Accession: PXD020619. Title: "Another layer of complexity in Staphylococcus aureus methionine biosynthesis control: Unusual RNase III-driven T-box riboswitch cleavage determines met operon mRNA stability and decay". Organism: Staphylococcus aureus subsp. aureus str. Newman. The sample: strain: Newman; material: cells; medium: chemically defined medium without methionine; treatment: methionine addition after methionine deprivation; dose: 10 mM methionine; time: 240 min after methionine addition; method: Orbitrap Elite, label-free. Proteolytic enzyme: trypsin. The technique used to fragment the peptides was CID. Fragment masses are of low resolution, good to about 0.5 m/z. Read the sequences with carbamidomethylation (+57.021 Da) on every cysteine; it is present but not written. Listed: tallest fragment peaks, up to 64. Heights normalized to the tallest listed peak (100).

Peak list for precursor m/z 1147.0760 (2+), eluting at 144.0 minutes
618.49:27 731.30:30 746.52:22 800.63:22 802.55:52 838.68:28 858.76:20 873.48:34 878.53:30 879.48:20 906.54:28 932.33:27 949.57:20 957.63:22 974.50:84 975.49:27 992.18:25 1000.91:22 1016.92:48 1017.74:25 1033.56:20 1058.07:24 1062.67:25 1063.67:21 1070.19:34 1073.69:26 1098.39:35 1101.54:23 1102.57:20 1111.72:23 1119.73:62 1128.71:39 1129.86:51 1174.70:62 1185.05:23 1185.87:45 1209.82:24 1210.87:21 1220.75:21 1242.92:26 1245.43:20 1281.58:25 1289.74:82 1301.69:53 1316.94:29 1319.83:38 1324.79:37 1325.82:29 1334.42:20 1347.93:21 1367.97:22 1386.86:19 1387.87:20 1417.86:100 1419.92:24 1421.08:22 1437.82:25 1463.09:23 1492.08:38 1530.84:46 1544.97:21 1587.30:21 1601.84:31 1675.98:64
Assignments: 618.49 (y(6)), 731.30 (y(7)), 802.55 (y(8)), 873.48 (y(9)), 974.50 (y(10)), 1073.69 (y(11)), 1174.70 (y(12)), 1289.74 (y(13)), 1417.86 (y(14)), 1530.84 (y(15)), 1601.84 (y(16)), 932.33 (y(18)^2), 1119.73 (b(10)), 1220.75 (b(11)), 1319.83 (b(12)), 1492.08 (b(14)), 1675.98 (b(16)), 838.68 (b(16)^2), 957.63 (y(10)-NH3), 1101.54 (b(10)-H2O), 1301.69 (b(12)-H2O), 1544.97 (b(15)-H2O), 746.52 (b(7)-NH3 or b(14)^2), 858.76 (y(17)^2 or b(8)-H2O), 975.49 (y(10)+i)
Ranked matches:
#1 MEGLFNAIKDTVTAAINNDGAK	near certain
Monoisotopic mass: 2292.1420 Da
Error: -2.0 ppm
Bonds covered: 12 of 21
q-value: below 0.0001
Protein's organism: Staphylococcus aureus